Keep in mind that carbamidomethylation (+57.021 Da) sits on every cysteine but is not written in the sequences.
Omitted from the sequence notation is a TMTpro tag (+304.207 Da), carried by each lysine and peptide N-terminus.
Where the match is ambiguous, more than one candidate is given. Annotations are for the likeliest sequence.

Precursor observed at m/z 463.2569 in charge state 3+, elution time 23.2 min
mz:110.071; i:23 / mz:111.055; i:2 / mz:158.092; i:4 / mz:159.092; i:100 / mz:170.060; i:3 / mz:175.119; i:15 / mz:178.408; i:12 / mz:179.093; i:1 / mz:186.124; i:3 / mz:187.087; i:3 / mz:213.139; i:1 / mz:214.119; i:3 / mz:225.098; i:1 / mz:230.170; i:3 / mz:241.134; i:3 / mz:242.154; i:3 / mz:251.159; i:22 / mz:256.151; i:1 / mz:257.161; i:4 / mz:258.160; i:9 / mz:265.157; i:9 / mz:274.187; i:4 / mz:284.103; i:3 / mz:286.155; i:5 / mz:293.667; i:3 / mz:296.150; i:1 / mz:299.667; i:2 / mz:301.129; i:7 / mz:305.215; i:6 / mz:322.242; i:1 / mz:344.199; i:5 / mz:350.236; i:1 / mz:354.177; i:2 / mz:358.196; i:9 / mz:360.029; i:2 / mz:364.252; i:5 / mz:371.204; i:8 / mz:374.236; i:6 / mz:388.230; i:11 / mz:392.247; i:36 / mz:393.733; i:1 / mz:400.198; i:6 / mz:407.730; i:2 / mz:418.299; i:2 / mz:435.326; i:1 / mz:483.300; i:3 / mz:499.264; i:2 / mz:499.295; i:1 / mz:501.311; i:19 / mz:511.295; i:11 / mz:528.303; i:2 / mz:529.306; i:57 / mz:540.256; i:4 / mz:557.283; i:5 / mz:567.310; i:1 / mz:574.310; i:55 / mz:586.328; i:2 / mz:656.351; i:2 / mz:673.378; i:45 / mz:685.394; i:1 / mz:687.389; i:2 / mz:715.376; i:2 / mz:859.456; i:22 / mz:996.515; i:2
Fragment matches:
- y1 +R, 175.119
- y2 +V, 274.187
- y3 +N, 388.230
- y4 +W, 574.310
- y5 +V, 673.378
- y6 +W, 859.456
- y7 +H, 996.515
- b1 +S, 392.247
- b2 +H, 529.306
- b2++, 265.157
- b3++ +W, 358.196
- b4++ +V, 407.730
- y1-NH3, 158.092
- y2-NH3, 257.161
- y3-NH3, 371.204
- y4-NH3, 557.283
- y5-NH3, 656.351
- b2-H2O, 511.295
- b2-H2O++, 256.151
- a1, 364.252
- a2, 501.311
- a3, 687.389
- int NV-CO, 186.124
- int NV, 214.119
- int WV-CO, 258.160
- int WV, 286.155
- int WN, 301.129
- int VWN, 400.198
- int VWNV, 499.264
- imm. H, 110.071
- imm. W, 159.092
- cleaved tag, 305.215
ID: SHWVWNVR
Certainty: firm
PTMs: only the fixed ones | Calculated monoisotopic mass: 1386.7481 Da | Error: +0.5 ppm | Intensity explained: 83% | Cleavages seen: 7 of 7 | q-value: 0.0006 | Protein match: EARP and GARP complex-interacting protein 1 (EIPR1, Q53HC9) | Residues: 272-279 | Measured neutral mass: 1386.749 Da | Specificity: one end was not made by the enzyme | Residues the ladder does not order: none

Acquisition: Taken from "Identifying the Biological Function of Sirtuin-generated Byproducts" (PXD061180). The specimen is from Homo sapiens. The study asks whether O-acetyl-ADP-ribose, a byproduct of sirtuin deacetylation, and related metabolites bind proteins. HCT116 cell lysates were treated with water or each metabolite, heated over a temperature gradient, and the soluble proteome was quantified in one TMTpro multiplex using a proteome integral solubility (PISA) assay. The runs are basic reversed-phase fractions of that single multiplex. Sample details: strain: HCT116; material: cell lysate; extract: soluble fraction after 48-58 °C heat gradient; multiplexed treatments: water control, O-acetyl-ADP-ribose, ADP-ribose, nicotinamide, NAD, AMP (1 mM each). Proteolysis: trypsin. Fragmentation by HCD; spectra measured on Orbitrap Fusion Lumos.